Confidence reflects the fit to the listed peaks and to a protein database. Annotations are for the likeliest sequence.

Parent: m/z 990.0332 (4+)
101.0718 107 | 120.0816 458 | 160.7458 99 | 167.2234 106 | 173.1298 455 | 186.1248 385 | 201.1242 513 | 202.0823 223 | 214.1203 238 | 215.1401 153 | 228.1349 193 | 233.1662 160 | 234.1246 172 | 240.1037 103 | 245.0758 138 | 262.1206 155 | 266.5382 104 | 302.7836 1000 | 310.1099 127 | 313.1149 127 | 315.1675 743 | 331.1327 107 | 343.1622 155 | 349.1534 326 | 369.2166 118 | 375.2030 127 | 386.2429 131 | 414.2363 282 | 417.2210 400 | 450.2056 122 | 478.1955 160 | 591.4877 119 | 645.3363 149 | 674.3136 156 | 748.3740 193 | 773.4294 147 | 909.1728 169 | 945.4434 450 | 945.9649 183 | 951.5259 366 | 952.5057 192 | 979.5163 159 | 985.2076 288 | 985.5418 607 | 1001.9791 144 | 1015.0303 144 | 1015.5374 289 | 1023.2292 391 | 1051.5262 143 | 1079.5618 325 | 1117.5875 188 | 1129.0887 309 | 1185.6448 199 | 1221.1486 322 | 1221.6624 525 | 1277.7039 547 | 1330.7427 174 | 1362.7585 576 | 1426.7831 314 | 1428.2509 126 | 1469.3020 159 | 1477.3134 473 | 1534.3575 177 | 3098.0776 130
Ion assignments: 101.0718: Imm-Q | 120.0816: Imm-F | 173.1298: a2 | 186.1248: NV-CO internal | 201.1242: b2 | 202.0823: SN internal | 214.1203: NV internal | 215.1401: IT internal | 228.1349: LN internal | 234.1246: NF-CO internal | 262.1206: NF internal | 315.1675: b3 | 343.1622: NVE internal | 349.1534: SNF internal | 375.2030: NFI internal | 386.2429: a4 | 414.2363: b4 | 417.2210: y3 | 478.1955: ESNF internal | 645.3363: y5 | 773.4294: y6 | 951.5259: y26³⁺ | 979.5163: y16²⁺ | 985.2076: y27³⁺ | 985.5418: p-H2O⁴⁺ | 1015.0303: y17²⁺ | 1015.5374: y8 | 1079.5618: y18²⁺ | 1129.0887: y19²⁺ | 1185.6448: y20²⁺ | 1221.1486: y21²⁺ | 1277.7039: y22²⁺ | 1330.7427: y11 | 1362.7585: y24²⁺ | 1426.7831: y26²⁺ | 1477.3134: y27²⁺
Rank 1: SLNVESNFITGAGILALVEALRENDTLTEIKIDNQR (confidence 99%)
Elemental formula: C171H286N48O59; Monoisotopic mass: 3956.0855 Da; Intensity explained: 65%; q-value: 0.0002; Protein's organism: Rattus norvegicus

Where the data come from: The study covers Mus musculus and Rattus norvegicus. Proteolytic enzyme: trypsin. The fragments were produced by HCD.